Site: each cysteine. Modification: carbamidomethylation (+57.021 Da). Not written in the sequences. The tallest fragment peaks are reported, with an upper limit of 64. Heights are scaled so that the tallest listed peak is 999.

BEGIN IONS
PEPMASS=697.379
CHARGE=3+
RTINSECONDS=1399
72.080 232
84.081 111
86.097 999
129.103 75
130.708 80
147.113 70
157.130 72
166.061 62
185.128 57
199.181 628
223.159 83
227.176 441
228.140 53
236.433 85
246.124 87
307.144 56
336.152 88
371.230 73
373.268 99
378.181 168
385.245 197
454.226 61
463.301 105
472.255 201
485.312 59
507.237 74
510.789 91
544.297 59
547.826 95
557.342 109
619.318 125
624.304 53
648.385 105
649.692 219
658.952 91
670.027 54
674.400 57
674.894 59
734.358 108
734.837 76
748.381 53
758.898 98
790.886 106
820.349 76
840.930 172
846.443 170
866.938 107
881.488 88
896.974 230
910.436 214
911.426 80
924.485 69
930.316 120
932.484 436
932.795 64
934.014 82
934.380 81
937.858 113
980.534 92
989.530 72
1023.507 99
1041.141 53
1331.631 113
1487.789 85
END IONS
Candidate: LLALVIHPEEEVQIQACK
How sure: confident, 99%
Modifications: only the fixed ones
Chemical formula: C93H156N24O28S
Monoisotopic mass: 2089.1242 Da
Explained intensity: 49%
Bonds covered: 9 of 17
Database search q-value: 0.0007
Protein's organism: Equus caballus
Precursor neutral mass: 2089.115 Da
Identified fragments: y1 = 147.113, y2 = 307.144, y3 = 378.181, y5 = 619.318, y7 = 846.443, y12(2+) = 734.358, y13(2+) = 790.886, y15(2+) = 896.974, y16(2+) = 932.484, b2 = 227.176, y1-H2O = 129.103, a2 = 199.181, int. LA = 185.128, int. LVIH = 463.301, imm V = 72.080, imm K-NH3 = 84.081, imm L/I = 86.097

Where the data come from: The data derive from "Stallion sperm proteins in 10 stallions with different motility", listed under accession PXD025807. Species: Equus caballus. Recorded for this sample: material: spermatozoa; method: reversed-phase UHPLC, positive ESI, Q-TOF, auto MS/MS, label-free. Cleavage enzyme: trypsin. Fragmentation: CID.